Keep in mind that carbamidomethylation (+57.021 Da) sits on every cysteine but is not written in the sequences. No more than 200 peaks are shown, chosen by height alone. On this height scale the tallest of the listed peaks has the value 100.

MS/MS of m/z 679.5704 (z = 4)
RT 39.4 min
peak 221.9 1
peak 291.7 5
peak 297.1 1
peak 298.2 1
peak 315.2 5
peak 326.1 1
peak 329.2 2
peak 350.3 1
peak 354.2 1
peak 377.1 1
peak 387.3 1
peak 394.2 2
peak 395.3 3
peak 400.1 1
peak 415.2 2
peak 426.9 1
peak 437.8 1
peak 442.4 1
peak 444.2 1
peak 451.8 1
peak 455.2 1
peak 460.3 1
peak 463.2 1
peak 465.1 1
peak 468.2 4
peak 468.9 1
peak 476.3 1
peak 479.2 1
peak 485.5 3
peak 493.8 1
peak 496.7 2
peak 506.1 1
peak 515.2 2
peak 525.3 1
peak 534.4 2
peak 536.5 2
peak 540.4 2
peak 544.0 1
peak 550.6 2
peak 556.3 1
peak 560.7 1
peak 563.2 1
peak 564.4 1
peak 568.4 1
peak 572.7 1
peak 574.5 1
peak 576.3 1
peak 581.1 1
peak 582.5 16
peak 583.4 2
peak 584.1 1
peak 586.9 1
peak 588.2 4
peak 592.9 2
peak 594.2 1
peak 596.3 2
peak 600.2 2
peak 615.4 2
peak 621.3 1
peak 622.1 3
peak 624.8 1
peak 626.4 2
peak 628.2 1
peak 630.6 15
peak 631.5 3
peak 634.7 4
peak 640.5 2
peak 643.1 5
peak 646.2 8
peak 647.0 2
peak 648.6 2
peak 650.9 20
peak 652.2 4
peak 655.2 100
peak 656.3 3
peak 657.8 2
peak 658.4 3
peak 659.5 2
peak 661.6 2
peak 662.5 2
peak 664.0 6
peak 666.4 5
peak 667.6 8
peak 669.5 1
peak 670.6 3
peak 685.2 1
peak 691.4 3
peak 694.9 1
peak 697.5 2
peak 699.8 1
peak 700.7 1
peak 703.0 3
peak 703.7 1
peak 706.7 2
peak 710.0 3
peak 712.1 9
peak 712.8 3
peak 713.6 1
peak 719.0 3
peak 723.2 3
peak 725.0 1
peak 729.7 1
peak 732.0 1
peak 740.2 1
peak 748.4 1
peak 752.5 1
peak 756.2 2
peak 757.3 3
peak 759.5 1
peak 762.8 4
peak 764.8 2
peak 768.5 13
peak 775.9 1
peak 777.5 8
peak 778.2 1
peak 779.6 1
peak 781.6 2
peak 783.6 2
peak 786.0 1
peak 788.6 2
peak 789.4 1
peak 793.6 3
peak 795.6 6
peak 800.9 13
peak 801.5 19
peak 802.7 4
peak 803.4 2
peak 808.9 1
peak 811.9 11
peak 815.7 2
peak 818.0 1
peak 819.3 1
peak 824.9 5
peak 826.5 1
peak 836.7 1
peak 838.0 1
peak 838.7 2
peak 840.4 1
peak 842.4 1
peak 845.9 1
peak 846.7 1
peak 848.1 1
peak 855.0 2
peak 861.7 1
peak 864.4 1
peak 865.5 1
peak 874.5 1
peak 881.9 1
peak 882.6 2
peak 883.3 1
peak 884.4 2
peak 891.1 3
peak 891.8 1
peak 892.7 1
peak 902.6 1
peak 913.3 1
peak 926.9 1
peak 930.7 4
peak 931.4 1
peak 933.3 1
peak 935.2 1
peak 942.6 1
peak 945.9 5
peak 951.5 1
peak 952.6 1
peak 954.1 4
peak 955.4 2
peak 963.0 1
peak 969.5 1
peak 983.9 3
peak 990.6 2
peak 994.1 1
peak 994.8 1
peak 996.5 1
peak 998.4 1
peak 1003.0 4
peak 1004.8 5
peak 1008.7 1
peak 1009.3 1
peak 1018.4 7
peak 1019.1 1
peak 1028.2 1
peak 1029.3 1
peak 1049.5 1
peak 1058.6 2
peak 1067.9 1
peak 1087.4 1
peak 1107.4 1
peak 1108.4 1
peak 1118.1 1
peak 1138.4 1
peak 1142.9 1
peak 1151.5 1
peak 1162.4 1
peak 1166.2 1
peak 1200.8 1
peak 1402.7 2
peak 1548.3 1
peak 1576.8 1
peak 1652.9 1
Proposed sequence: KPPAPPS(ph)PVQSQSPS(ph)TNWSPAVPAK (0.30) or KPPAPPS(ph)PVQSQSPSTNWS(ph)PAVPAK (0.25) or KPPAPPS(ph)PVQSQS(ph)PSTNWSPAVPAK (0.25) or KPPAPPS(ph)PVQSQSPST(ph)NWSPAVPAK (0.10)
These differ only in where the modification sits.
Organism: Mus musculus
Precursor neutral mass: 2714.252 Da
Peak labels (top candidate):
- y3 +PAK, 315.2
- y6 +PAV, 582.5
- y6++, 291.7
- b4, 394.2
- b6 +PP, 588.2
- b10++, 540.4
- y5-NH3, 468.2
- y13-H3PO4++, 662.5
- b16-H3PO4++, 824.9
- b19-H3PO4++, 1018.4
- prec-H3PO4++++, 655.2
- y6 M+1, 583.4

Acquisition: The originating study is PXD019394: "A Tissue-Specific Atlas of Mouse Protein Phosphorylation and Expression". The sample derives from Mus musculus. Conditions of this sample: run type: fraction series; material: testis; extract: phosphopeptides, SCX-IMAC enrichment; fraction: 6. Enzyme used for proteolysis: trypsin. Spectra were recorded on LTQ Orbitrap using CID fragmentation. Low-resolution MS/MS; allow 0.5 m/z on fragment masses.